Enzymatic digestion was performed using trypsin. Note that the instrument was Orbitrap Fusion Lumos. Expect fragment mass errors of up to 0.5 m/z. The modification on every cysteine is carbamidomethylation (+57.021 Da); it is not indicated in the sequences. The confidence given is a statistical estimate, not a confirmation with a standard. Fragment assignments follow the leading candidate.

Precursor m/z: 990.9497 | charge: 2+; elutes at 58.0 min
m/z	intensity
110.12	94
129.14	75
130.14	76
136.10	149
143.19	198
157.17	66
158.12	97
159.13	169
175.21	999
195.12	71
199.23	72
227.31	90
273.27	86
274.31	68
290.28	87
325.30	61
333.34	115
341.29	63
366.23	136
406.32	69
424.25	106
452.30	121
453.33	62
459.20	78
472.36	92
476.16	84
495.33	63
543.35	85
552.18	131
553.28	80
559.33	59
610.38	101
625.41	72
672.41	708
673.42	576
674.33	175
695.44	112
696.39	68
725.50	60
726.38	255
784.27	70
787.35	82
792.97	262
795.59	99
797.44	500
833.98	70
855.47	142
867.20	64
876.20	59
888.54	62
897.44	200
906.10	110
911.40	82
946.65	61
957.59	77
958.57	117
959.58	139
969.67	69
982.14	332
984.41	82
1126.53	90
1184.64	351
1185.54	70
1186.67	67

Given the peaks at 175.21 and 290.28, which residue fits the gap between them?
The difference is 115.07, which corresponds to aspartate (D), residue mass 115.03.

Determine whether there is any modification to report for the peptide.
None to report.

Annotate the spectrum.
175.21 is y1 +R, 290.28 is y2 +D, 476.16 is y3 +W, 726.38 is y5 +SY, 855.47 is y6 +E, 984.41 is y7 +E, 1184.64 is y9 +SL, 792.97 is y12++ +RED, 906.10 is y14++ +PE, 797.44 is b7, 1126.53 is b10 +SLE, 157.17 is y1-H2O, 158.12 is y1-NH3, 273.27 is y2-NH3, 459.20 is y3-NH3, 143.19 is a2, 969.67 is a9, 982.14 is precursor-H2O++, 136.10 is Imm-Y, 159.13 is Imm-W, 1185.54 is y9 M+1

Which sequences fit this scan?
{"GLPEREDSLEESYWDR": "99%"}

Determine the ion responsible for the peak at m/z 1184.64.
Ion: y9. m/z: 1184.64. Corresponds to the last 9 residues (SLEESYWDR), charge 1+.

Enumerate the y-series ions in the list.
y1, y2, y3, y5, y6, y7, y9, y12 and y14.